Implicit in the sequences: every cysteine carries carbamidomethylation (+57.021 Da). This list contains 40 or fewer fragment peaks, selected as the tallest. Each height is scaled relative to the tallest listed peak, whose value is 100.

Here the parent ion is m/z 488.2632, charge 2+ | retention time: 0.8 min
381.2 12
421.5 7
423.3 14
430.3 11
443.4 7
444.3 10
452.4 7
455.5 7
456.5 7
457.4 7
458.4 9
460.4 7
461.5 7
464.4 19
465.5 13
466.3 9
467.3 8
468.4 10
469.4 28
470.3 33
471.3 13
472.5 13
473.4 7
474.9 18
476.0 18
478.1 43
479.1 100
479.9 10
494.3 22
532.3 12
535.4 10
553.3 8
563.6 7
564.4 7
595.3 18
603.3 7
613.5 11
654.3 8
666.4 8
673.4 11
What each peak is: 423.3 y3 +TFR, 494.3 y4 +A, 595.3 y5 +T, 666.4 y6 +A, 381.2 b4, 553.3 b6 +TA, 654.3 b7 +T, 535.4 b6-H2O, 479.1 prec-H2O++
Proposed peptide: [-17.0265]-QVVATATFR [very high]
Modified residues: cyclisation to pyroglutamate on the N-terminus
Calculated mass: 974.5185 Da
Mass error: -6.8 ppm
Matched intensity: 34%
Bond coverage: 5 of 8
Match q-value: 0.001

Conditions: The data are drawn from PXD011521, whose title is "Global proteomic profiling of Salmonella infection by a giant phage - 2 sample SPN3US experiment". Digestion of the proteins employed trypsin. Spectrometer: LTQ Orbitrap Velos. Fragment m/z values are accurate only to about 0.5.